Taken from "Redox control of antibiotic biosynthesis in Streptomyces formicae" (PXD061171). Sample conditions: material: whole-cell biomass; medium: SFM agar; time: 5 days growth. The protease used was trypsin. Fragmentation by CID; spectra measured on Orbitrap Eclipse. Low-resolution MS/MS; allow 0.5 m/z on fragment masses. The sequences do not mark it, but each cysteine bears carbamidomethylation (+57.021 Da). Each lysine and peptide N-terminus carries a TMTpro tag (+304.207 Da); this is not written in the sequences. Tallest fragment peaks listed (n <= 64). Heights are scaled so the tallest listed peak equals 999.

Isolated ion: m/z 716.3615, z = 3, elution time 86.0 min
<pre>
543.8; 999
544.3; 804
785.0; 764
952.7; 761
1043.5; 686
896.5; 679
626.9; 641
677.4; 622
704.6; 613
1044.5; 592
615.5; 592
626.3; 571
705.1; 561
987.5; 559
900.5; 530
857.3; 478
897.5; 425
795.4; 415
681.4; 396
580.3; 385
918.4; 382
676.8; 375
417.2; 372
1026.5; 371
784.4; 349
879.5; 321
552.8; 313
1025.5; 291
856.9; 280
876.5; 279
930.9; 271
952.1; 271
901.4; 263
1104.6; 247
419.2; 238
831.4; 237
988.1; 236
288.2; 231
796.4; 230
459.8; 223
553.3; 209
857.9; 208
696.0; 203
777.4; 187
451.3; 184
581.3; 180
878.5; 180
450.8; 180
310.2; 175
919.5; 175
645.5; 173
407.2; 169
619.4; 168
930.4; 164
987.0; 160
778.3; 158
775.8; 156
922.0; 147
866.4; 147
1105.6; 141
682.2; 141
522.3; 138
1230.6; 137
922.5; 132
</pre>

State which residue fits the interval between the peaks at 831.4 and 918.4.
That is a gap of 87.0, so it matches serine (S) (residue mass 87.0).

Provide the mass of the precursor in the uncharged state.
It is 2146.063 Da, since (m/z − 1.00728) × 3 gives that value.

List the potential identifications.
{"NPVSESWFTNTYELR": "very strong"}

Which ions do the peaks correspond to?
288.2	y2
417.2	y3
580.3	y4
681.4	y5
795.4	y6
896.5	y7
1043.5	y8
522.3	y8 2+
615.5	y9 2+
419.2	b1
831.4	b5
918.4	b6
1104.6	b7
552.8	b7 2+
626.3	b8 2+
676.8	b9 2+
784.4	b11 2+
930.4	b13 2+
987.0	b14 2+
777.4	y6-H2O
878.5	y7-H2O
1025.5	y8-H2O
900.5	b6-H2O
543.8	b7-H2O 2+
581.3	y4 13C
682.2	y5 13C
796.4	y6 13C
897.5	y7 13C
919.5	b6 13C
1105.6	b7 13C

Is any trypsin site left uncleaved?
No site was missed.